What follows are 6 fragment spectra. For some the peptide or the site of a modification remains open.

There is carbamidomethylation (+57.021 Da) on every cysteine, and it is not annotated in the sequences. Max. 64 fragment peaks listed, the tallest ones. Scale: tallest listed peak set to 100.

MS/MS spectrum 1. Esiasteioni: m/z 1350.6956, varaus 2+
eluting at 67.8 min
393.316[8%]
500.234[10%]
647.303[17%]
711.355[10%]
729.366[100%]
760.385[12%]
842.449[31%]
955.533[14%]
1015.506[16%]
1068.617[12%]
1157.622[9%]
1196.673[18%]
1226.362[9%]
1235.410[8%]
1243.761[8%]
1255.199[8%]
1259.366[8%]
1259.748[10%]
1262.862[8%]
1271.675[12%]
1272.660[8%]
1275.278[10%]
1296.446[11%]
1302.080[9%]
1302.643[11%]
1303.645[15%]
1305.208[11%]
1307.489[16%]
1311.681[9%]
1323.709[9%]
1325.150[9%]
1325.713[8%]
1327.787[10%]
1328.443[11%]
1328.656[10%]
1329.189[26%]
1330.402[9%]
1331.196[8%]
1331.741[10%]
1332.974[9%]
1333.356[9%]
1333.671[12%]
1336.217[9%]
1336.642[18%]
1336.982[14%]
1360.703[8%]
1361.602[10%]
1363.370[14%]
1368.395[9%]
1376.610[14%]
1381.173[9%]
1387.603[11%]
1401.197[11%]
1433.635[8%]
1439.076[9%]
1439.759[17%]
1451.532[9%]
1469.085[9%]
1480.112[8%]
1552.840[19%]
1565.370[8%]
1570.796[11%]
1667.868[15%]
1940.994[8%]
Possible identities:
* [Carbamyl]-DLDIFLSSVDINEGALLLPHFNSK	90%
Peak annotations: 729.366 [y6]; 842.449 [y7]; 1552.840 [y14]; 1196.673 [y11]; 1439.759 [y13]; 647.303 [b5]; 1015.506 [b9-18]; 1667.868 [y15]; 955.533 [y8]; 1068.617 [y9]; 760.385 [b6]; 1271.675 [y23(2+)]; 500.234 [b4]; 711.355 [y6-18]; 1157.622 [y21(2+)]; 1940.994 [y18]; 1325.713 [y12]

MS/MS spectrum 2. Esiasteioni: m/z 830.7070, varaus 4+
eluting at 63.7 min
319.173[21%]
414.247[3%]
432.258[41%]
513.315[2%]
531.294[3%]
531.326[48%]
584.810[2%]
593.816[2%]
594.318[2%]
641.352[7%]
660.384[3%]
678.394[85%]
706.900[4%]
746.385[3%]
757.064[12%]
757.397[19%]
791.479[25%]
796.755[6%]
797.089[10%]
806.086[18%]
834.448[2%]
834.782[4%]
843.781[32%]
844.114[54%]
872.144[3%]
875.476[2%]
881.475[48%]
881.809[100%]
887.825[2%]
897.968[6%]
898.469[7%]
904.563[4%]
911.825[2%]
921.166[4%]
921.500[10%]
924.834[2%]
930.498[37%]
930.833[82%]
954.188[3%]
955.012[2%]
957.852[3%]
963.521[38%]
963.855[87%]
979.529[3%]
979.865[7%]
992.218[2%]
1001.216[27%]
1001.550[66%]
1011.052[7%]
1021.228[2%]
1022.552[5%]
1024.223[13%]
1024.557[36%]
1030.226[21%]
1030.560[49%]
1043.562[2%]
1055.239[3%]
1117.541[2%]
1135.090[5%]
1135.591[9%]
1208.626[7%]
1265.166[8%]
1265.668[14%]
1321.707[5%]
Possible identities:
* [Carbamyl]-IVQFQSKPNTILLPHHADADFLLFVLSGR	70%
Peak annotations: 881.809 [b23(3+) iso1]; 963.855 [b25(3+) iso1]; 678.394 [y6]; 930.833 [b24(3+) iso1]; 1001.550 [b26(3+) iso1]; 844.114 [b22(3+) iso1]; 1030.560 [b27(3+) iso1]; 881.475 [b23(3+)]; 531.326 [y5]; 432.258 [y4]; 963.521 [b25(3+)]; 930.498 [b24(3+)]; 843.781 [b22(3+)]; 1001.216 [b26(3+)]; 791.479 [y7]; 1030.226 [b27(3+)]; 319.173 [y3]; 757.397 [b20(3+) iso1]; 806.086 [b21(3+)]; 1265.668 [b22(2+) iso1]; 757.064 [b20(3+)]; 1135.591 [b20(2+) iso1]; 1265.166 [b22(2+)]; 898.469 [y16(2+) iso1]; 1011.052 [y18(2+)]; 979.865 [y26(3+) iso1]; 1208.626 [b21(2+)]; 897.968 [y16(2+)]; 1135.090 [b20(2+)]; 1321.707 [b23(2+)]; 706.900 [b12(2+)]; 904.563 [y8]; 531.294 [b4]; 746.385 [b6]; 979.529 [y26(3+)]; 1055.239 [y28(3+)]; 414.247 [y4-18]; 660.384 [y6-18]; 584.810 [b10-18(2+)]; 594.318 [b10(2+) iso1]; 593.816 [b10(2+)]; 887.825 [y24(3+)]; 513.315 [y5-18]

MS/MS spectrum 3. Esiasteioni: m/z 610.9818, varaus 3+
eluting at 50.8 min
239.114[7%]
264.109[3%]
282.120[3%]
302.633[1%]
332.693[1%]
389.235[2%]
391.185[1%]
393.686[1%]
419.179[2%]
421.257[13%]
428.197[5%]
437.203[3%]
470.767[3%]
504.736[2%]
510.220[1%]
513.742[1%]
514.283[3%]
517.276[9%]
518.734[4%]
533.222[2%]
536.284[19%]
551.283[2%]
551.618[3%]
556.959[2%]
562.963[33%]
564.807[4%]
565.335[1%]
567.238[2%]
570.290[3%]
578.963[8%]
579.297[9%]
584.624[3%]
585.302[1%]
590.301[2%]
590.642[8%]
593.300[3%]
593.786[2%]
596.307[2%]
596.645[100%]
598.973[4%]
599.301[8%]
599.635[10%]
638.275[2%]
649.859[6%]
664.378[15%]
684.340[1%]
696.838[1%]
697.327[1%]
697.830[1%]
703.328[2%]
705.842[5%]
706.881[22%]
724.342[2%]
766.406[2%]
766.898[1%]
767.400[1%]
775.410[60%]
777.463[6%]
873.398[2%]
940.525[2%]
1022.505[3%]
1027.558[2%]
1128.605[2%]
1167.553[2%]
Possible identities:
* [Carbamyl]-THHNAVTSYLKDVFR	75%
Peak annotations: 775.410 [y13(2+)]; 562.963 [y14(3+)]; 706.881 [y12(2+)]; 536.284 [y4]; 664.378 [y5]; 421.257 [y3]; 517.276 [y13(3+)]; 649.859 [y11(2+)]; 777.463 [y6]; 705.842 [b12(2+)]; 518.734 [b9-18(2+)]; 564.807 [y9(2+)]; 514.283 [y8(2+)]; 437.203 [b8-18(2+)]; 264.109 [b2-18]; 470.767 [y7(2+)]; 282.120 [b2]; 1128.605 [y9]; 703.328 [b6]; 1027.558 [y8]; 419.179 [b3]; 389.235 [y6(2+)]; 940.525 [y7]; 766.406 [y13-18(2+)]; 533.222 [b4]; 873.398 [b8-18]; 1167.553 [b10]; 767.400 [y13-17(2+) iso1]; 697.830 [b12-17(2+) iso1]; 766.898 [y13-17(2+)]; 332.693 [y5(2+)]; 696.838 [b12-18(2+)]; 302.633 [b5(2+)]; 391.185 [a3]; 393.686 [b7-18(2+)]; 697.327 [b12-17(2+)]

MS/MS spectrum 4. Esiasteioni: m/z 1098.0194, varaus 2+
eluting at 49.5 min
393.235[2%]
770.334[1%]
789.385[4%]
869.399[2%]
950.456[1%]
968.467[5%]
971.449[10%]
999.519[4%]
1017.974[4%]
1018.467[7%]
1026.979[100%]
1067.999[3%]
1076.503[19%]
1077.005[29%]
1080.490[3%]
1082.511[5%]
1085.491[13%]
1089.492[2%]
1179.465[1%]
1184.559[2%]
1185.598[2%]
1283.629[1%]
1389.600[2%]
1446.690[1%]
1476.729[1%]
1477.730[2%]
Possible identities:
* [Carbamyl]-VPSGTTYYVVNPDNNENLR	40%
Peak annotations: 1026.979 [y18(2+)]; 1085.491 [y9]; 971.449 [y8]; 1018.467 [y18-17(2+)]; 1017.974 [y18-18(2+)]; 1184.559 [y10]; 1283.629 [y11]; 1446.690 [y12]

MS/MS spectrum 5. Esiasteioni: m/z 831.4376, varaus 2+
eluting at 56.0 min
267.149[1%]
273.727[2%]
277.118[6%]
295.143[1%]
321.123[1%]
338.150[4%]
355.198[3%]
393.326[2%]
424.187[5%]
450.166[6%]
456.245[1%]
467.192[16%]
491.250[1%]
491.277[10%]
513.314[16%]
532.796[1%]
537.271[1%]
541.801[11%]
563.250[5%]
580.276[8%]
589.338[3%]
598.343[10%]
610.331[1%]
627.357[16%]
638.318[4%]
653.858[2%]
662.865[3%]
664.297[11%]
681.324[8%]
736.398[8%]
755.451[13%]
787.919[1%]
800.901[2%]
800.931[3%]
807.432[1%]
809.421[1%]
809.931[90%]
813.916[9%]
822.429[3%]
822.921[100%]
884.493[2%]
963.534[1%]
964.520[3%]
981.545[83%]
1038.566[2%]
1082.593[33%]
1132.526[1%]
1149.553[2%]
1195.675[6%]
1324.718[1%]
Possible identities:
* [Carbamyl]-FFEITPEKNPQLR	75%
Peak annotations: 822.921 [precursor-17(2+)]; 981.545 [y8]; 1082.593 [y9]; 467.192 [b3]; 627.357 [y5]; 513.314 [y4]; 755.451 [y6]; 541.801 [y9(2+)]; 491.277 [y8(2+)]; 598.343 [y10(2+)]; 736.398 [y12(2+)]; 580.276 [b4]; 681.324 [b5]; 277.118 [internal-FE]; 1195.675 [y10]; 338.150 [b2]; 822.429 [precursor-18(2+)]; 662.865 [y11(2+)]; 589.338 [y10-18(2+)]; 964.520 [y8-17]; 355.198 [internal-PEK]; 653.858 [y11-18(2+)]; 1149.553 [b9]; 884.493 [y7]; 491.250 [internal-FEIT]; 1132.526 [b9-17]; 532.796 [y9-18(2+)]; 1324.718 [y11]; 963.534 [y8-18]; 610.331 [y5-17]; 456.245 [internal-TPEK]

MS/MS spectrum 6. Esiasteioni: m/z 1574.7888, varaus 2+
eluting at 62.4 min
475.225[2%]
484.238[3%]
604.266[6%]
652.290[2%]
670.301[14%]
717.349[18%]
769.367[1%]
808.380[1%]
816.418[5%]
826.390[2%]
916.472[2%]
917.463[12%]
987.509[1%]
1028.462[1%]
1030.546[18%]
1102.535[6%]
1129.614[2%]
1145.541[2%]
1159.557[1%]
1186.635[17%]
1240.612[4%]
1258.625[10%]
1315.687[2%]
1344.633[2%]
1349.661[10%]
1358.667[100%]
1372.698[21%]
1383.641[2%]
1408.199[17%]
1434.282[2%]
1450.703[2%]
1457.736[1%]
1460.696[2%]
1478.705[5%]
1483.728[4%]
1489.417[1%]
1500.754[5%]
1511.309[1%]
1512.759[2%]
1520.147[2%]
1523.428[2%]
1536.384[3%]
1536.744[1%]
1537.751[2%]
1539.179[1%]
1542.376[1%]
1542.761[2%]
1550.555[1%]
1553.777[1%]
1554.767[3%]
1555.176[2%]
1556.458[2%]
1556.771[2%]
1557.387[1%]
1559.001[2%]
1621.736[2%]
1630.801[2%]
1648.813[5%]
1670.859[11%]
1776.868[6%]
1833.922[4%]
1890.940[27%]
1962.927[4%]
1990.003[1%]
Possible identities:
* [Carbamyl]-DTM[Oxidation]NINGLARLSLVNDGGVIEQTFLWGR	30%
* RQTQIVEEEIMYQEIDILKNYSMFK	20%
Another sequence also explains some of the peaks.
Peak annotations (top candidate): 1890.940 [y17]; 1258.625 [b11]; 1478.705 [b27-18(2+)]; 1240.612 [b11-18]; 1460.696 [y13-17]; 1145.541 [b10]; 1450.703 [b26-17(2+)]

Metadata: The proteins were cleaved with trypsin. Tandem mass spectra were obtained on LTQ Orbitrap by means of CID fragmentation.